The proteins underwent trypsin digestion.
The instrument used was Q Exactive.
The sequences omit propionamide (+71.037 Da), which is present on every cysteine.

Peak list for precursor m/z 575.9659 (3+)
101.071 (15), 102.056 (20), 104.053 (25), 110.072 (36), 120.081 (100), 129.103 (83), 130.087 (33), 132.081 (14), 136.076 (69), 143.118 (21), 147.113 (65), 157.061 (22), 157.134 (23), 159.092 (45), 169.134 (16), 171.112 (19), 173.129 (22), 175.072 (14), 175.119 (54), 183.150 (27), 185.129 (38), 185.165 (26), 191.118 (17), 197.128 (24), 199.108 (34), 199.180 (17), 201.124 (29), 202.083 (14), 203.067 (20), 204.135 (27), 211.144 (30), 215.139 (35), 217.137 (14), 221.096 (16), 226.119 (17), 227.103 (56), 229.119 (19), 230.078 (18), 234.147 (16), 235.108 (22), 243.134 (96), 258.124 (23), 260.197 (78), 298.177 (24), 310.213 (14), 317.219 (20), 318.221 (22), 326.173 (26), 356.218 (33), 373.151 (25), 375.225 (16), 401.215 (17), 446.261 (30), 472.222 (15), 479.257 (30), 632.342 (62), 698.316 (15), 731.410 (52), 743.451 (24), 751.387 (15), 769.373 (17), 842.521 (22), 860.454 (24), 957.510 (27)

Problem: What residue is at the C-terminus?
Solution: It is lysine (K).

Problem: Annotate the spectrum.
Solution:
ion	m/z
y1	147.113
y2	260.197
y3	375.225
y4	446.261
y5	632.342
y6	731.410
y7	860.454
y8	957.510
y8++	479.257
b2	230.078
y1-H2O	129.103
y1-NH3	130.087
a2	202.083
int(PLS)	298.177
int(PEV)	326.173
int(WAD)	373.151
int(VWAD)	472.222
int(PEVWAD)	698.316
imm E	102.056
imm W	159.092

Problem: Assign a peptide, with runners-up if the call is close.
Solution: NDNKPLSPEVWADLK
Estimated probability: 99%

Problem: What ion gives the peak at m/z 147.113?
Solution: m/z: 147.113 | Ion: y1 | Description: the last residue (K), charge 1+